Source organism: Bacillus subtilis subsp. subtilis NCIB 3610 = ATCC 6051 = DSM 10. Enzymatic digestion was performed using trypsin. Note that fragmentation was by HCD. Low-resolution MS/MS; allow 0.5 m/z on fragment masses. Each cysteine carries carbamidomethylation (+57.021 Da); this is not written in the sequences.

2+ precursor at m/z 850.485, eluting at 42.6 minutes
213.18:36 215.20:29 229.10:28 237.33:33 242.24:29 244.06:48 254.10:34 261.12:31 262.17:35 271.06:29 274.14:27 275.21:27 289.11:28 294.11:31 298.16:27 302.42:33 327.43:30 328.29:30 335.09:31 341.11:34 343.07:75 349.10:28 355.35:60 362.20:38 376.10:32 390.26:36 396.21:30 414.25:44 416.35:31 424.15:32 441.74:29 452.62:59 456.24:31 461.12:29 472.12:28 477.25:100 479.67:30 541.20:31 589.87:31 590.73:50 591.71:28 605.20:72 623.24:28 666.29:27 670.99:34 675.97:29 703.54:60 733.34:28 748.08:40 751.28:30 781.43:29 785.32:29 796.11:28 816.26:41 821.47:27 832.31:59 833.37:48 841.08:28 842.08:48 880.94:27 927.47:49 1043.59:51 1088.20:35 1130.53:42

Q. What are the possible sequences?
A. IVENNSVQLLITTQK (confidence 0.99)

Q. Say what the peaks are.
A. y4 = 477.25, y6 = 703.54, y9 = 1043.59, y10 = 1130.53, y7 = 816.26, b2 = 213.18, y3 = 376.10, b4 = 456.24, y11^2 = 623.24

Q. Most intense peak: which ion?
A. It is y4 at m/z 477.25: the last 4 residues (TTQK), charge 1+.

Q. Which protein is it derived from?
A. Uncharacterized protein YddM (yddM, P96650), residues 109 to 123.

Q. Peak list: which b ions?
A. b2 and b4.

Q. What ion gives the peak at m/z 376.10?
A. The peak at m/z 376.10 comes from y3, that is, the last 3 residues (TQK), charge 1+.